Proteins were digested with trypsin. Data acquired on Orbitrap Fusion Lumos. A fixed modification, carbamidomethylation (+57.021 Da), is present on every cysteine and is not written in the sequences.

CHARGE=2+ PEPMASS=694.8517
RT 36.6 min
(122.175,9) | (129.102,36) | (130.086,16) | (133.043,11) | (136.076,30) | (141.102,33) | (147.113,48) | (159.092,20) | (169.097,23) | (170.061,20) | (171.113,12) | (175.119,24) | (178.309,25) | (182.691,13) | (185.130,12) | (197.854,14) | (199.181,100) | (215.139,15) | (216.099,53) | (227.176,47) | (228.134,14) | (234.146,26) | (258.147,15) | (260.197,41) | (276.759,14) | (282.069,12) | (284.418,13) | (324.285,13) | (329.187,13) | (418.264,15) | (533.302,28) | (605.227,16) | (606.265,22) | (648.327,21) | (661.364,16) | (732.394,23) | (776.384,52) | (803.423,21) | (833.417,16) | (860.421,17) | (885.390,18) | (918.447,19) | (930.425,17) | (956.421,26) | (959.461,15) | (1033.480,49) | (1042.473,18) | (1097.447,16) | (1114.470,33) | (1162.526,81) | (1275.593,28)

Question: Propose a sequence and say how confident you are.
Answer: ILEDDAAENAISK (confidence 99%)

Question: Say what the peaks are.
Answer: 129.10: y1-H2O; 130.09: y1-NH3; 147.11: y1; 199.18: a2; 227.18: b2; 234.15: y2; 418.26: y4; 661.36: y6; 732.39: y7; 803.42: y8; 918.45: y9; 1033.48: y10; 1042.47: b10; 1162.53: y11; 1275.59: y12